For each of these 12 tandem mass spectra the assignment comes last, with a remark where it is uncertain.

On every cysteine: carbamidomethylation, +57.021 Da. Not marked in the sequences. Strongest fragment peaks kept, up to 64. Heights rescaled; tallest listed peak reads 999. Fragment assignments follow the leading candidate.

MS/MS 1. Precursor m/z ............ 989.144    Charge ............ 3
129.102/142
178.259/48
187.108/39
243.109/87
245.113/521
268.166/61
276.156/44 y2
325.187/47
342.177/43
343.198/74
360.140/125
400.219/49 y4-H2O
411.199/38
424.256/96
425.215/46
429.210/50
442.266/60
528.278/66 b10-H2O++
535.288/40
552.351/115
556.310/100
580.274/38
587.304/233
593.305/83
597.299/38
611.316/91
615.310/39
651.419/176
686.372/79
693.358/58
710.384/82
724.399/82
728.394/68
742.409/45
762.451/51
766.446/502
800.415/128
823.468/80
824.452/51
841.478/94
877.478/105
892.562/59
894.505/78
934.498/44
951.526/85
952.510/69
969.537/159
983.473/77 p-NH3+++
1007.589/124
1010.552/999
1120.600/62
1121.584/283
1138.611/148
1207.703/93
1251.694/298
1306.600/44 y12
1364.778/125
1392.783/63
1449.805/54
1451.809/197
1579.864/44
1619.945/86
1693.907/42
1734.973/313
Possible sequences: {"QMVAAKDVVMEPTMKTLSDDLDEAAKE": "uncertain"}

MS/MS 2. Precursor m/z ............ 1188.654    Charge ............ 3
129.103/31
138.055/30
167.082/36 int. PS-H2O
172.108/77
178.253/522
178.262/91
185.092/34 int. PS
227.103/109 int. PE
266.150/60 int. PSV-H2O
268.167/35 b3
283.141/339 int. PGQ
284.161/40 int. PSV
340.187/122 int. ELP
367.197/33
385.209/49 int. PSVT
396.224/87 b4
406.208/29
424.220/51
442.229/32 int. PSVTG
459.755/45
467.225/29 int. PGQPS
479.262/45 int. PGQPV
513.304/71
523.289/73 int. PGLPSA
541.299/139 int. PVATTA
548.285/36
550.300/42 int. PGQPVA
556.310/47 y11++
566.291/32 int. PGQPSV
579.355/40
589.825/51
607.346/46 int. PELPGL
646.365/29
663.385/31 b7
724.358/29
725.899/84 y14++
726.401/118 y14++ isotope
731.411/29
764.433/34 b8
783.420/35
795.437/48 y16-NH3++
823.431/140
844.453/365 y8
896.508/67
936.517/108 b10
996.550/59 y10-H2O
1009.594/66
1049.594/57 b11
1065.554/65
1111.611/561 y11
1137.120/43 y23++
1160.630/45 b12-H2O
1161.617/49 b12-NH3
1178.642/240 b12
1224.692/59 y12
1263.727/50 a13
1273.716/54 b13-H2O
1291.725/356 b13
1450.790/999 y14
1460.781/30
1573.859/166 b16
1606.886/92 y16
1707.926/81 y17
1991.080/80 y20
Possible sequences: {"LPGQPVATTALELPGQPSVTGVPELPGLPSATRALE": "probable"}
Elemental formula: C159H263N41O51

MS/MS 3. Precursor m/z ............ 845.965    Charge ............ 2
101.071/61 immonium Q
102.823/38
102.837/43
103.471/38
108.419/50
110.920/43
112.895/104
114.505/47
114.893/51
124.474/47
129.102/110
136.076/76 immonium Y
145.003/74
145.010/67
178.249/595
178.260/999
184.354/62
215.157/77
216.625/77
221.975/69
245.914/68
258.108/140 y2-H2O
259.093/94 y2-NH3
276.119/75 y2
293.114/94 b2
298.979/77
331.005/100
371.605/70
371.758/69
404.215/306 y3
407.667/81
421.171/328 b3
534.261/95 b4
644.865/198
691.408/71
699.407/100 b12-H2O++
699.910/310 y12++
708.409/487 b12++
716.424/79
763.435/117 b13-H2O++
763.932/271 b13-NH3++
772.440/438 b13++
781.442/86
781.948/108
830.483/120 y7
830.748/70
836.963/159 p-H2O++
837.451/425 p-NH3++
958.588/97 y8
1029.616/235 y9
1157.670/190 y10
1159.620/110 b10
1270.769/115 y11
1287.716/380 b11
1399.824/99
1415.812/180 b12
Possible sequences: {"YEQIQAKRAAKKQE": "secure"}
Elemental formula: C73H123N23O23

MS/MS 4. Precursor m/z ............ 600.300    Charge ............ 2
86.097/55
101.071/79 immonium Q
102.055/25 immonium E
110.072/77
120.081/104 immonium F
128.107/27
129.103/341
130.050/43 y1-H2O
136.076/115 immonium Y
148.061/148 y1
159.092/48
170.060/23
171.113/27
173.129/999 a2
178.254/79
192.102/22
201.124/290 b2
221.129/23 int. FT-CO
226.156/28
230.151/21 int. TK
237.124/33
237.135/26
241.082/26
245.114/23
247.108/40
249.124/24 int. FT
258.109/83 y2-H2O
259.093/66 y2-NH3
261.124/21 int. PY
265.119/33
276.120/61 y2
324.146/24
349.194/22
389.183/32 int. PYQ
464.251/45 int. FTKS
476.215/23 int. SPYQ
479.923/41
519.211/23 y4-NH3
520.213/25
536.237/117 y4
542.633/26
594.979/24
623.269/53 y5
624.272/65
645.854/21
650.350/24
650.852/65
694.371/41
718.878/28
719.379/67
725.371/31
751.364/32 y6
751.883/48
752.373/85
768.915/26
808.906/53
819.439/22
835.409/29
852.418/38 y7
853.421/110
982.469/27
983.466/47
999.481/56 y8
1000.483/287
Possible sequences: {"TVFTKSPYQE": "secure"}
Elemental formula: C55H82N12O18

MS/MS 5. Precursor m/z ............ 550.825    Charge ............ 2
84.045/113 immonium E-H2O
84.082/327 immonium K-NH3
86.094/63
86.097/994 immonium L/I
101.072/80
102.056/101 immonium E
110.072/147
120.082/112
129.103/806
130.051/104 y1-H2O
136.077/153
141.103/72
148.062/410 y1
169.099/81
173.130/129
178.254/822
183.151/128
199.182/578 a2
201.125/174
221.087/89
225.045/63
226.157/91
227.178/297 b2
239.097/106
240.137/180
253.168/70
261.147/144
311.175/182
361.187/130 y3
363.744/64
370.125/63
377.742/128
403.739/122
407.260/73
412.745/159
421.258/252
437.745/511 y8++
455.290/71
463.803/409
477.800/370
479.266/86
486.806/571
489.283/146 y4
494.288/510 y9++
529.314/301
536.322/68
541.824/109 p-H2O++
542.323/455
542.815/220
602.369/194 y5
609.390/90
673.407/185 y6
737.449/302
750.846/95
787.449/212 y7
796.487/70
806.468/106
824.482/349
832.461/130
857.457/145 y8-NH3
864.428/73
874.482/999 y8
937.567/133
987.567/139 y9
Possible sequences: {"ILSNALKRGE": "secure"}
Elemental formula: C47H85N15O15

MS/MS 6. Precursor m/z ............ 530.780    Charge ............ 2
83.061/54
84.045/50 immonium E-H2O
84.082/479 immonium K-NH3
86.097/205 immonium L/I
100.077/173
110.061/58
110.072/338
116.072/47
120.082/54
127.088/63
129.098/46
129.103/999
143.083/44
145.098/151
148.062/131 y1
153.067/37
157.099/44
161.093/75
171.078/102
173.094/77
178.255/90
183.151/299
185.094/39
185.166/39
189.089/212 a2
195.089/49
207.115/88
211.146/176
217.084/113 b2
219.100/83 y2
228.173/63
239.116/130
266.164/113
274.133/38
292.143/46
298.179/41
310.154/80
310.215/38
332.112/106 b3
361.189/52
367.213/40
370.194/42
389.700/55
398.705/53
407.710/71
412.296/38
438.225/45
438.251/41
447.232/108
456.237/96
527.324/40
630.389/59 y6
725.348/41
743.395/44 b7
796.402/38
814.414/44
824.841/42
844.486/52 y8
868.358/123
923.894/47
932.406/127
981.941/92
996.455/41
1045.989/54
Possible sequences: {"SEDVAKIVAE": "secure"}
Elemental formula: C45H77N11O18

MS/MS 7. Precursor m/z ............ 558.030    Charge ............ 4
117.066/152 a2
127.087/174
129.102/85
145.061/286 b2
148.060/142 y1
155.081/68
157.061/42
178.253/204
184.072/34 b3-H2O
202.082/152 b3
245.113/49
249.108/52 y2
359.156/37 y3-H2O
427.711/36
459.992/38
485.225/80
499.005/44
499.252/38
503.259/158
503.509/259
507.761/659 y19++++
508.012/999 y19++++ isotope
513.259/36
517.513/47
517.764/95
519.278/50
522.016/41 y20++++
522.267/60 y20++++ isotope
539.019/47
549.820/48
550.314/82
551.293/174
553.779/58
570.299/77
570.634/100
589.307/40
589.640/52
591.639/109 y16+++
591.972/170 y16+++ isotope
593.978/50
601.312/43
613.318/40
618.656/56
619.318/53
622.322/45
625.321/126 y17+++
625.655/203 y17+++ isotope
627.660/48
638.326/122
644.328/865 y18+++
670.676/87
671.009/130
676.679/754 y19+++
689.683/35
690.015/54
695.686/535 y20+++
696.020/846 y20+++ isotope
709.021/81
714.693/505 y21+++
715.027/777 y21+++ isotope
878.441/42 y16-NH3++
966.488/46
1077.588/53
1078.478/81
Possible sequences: {"SGGPGTSAASARRKPRAEDQTE": "probable"}
Elemental formula: C88H149N33O35

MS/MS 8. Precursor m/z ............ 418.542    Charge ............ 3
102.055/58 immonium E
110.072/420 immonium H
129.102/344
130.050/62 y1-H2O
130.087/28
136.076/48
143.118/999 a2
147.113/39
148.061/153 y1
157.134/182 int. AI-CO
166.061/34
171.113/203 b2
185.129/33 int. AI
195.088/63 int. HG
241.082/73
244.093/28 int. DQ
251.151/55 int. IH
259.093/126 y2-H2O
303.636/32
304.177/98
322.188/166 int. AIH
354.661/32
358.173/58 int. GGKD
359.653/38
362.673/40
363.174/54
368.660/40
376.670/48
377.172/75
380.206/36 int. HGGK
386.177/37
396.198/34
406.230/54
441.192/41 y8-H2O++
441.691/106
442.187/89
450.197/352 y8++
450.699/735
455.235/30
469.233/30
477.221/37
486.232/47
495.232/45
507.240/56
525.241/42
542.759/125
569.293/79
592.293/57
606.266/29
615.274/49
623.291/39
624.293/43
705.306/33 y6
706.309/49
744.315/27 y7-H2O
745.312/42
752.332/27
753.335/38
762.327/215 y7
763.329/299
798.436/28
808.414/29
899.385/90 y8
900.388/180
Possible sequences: {"AVAIHGGKDQEE": "probable"}
Elemental formula: C52H84N16O20

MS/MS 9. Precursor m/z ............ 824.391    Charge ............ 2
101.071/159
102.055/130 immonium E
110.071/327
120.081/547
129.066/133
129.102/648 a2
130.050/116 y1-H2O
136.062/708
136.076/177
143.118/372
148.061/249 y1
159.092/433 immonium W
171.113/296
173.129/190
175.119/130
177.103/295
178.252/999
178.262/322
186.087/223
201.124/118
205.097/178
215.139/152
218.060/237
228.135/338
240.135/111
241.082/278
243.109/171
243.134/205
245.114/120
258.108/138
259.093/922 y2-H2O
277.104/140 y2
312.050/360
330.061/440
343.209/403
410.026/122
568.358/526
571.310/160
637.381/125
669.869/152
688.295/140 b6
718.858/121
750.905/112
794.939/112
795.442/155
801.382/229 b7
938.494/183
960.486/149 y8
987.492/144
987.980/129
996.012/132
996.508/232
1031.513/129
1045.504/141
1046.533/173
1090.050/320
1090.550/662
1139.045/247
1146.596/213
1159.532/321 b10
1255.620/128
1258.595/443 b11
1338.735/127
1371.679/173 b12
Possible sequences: {"VGWDTEIKDDVIEE": "probable"}
Elemental formula: C72H110N16O28

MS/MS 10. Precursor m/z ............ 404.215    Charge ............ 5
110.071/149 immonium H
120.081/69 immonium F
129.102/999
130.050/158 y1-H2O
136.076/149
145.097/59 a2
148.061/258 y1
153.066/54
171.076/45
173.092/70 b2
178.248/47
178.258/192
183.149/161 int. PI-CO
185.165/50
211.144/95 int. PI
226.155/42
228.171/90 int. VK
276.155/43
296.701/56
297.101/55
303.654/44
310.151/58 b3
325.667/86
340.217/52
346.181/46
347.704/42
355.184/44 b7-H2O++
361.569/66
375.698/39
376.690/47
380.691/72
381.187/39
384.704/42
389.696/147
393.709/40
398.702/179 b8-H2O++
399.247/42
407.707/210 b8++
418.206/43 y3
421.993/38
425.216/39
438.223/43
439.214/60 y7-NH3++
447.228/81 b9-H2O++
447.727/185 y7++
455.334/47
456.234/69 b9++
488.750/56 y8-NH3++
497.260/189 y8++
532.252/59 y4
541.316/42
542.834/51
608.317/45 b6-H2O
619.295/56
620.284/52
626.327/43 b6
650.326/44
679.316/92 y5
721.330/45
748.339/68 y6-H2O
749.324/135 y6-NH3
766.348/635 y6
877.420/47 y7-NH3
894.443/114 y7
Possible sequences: {"ATHKTSTSPIVKSFNRNE": "secure"}
Elemental formula: C86H141N27O29

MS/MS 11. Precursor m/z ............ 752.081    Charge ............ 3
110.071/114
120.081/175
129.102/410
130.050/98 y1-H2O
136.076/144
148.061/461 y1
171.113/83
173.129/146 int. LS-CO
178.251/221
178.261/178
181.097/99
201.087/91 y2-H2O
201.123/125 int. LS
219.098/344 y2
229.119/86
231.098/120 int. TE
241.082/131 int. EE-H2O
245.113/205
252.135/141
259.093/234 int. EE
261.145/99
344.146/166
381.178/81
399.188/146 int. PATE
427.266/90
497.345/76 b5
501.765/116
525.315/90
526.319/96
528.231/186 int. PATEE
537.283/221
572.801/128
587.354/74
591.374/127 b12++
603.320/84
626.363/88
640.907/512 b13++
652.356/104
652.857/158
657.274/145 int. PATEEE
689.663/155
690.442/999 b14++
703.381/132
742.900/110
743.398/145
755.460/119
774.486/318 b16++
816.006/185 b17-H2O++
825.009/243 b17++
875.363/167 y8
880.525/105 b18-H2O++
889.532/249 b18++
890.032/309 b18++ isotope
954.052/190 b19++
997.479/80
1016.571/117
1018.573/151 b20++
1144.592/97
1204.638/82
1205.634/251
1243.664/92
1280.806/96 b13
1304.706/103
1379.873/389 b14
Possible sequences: {"KLAALSASLARVVVPATEEEAE": "probable"}
Elemental formula: C98H168N26O34

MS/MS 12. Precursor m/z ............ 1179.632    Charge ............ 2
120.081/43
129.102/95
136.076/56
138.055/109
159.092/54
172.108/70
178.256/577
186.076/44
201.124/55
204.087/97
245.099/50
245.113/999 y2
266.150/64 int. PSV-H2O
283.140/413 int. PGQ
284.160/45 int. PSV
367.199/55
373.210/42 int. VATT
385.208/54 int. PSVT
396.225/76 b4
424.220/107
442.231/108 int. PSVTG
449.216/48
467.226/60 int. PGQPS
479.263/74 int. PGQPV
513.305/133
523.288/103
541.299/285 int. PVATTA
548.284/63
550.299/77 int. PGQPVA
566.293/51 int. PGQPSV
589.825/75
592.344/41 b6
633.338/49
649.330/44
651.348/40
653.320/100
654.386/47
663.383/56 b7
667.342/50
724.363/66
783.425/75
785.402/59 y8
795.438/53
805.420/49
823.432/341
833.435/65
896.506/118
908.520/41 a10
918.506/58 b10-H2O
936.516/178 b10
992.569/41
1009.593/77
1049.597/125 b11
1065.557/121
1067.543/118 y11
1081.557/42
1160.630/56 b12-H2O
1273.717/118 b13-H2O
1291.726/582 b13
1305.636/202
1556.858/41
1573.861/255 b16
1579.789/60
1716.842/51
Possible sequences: {"LPGQPVATTALELPGQPSVTGVPE": "probable"}
Elemental formula: C105H172N26O35

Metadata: In terms of species, the sample is from Homo sapiens. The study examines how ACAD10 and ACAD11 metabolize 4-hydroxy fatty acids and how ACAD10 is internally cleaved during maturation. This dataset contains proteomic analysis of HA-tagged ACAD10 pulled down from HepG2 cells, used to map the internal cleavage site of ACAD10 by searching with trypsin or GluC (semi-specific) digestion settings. Recorded for this sample: material: cell lysate affinity pull-down; extract: anti-HA pull-down. Cleavage enzyme: Glu-C. How were the spectra acquired? On Orbitrap Fusion Lumos, using HCD.